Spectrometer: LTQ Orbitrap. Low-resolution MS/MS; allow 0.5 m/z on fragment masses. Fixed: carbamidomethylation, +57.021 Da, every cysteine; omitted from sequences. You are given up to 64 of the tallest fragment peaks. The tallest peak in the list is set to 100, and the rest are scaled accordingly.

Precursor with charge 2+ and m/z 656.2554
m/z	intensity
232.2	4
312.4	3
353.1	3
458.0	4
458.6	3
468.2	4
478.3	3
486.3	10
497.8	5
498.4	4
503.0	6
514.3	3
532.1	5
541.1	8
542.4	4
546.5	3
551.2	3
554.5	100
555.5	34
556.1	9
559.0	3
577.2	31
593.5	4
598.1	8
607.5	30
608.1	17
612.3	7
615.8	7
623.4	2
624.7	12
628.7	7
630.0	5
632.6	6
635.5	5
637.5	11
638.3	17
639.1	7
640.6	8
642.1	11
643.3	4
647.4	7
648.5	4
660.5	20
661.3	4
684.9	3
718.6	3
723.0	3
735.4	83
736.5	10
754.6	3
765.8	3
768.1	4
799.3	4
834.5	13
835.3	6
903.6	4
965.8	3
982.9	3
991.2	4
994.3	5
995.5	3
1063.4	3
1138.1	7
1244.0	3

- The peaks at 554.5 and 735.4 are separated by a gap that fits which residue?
  The residue matching the gap of 180.9 is threonine (T) with phosphorylation, residue mass 181.0.

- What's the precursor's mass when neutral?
  In daltons, 1310.496, from (m/z − 1.00728) × 2.

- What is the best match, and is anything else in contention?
  DSDCVT[Phospho]PPQGR 0.99

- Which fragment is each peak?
  - 232.2: y2
- 478.3: b4
- 554.5: y5
- 555.5: y5 isotope
- 577.2: b5
- 607.5: precursor-H3PO4 2+
- 637.5: y6-H3PO4
- 660.5: b6-H3PO4
- 661.3: b6-H3PO4 isotope
- 735.4: y6
- 834.5: y7
- 1063.4: b9-NH3

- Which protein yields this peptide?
  AUGMIN subunit 2 (AUG2, O48767), residues 234 to 244.

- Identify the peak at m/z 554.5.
  Ion: y5. m/z: 554.5. Corresponds to the last 5 residues (PPQGR), charge 1+.

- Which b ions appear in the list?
  b4 and b5.

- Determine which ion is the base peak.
  Peak m/z 554.5 -> y5: the last 5 residues (PPQGR), charge 1+.